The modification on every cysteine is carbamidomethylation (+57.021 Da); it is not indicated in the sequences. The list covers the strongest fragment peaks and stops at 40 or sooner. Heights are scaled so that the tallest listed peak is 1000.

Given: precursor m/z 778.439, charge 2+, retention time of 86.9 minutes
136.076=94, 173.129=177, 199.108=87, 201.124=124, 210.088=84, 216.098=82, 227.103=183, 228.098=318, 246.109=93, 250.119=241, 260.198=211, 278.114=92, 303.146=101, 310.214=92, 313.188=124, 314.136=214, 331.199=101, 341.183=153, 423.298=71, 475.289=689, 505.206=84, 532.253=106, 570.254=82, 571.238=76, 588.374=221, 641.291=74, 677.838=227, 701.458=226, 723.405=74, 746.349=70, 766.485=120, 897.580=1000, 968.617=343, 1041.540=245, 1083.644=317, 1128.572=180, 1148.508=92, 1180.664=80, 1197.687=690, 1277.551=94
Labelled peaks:
  260.20 y2 +KL
  475.29 y4 +SQ
  588.37 y5 +I
  701.46 y6 +L
  897.58 y8 +PV
  968.62 y9 +A
  1083.64 y10 +D
  1197.69 y11 +N
  246.11 b3 +ASS
  1180.66 y11-NH3
  228.10 b3-H2O
  341.18 b4-H2O
  570.25 b6-H2O
  571.24 b6-NH3
  641.29 b7-H2O
  173.13 int. SI-CO
  201.12 int. SI
  216.10 int. SQ
  310.21 int. PVL
  423.30 int. PVLI
Likeliest peptide: ASSINDAPVLISQKL
ID confidence: near certain, 99%
Molecular formula: C68H118N18O23
Theoretical neutral mass: 1554.8617 Da
Explained intensity: 66%
Species: Homo sapiens
Residues whose order the peaks leave open: A1-S3, P8-V9, S12-Q13, K14-L15

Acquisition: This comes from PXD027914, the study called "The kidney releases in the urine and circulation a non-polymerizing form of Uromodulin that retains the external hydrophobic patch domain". The material is from Homo sapiens. Protease for the digest: chymotrypsin. Fragmentation was done with HCD.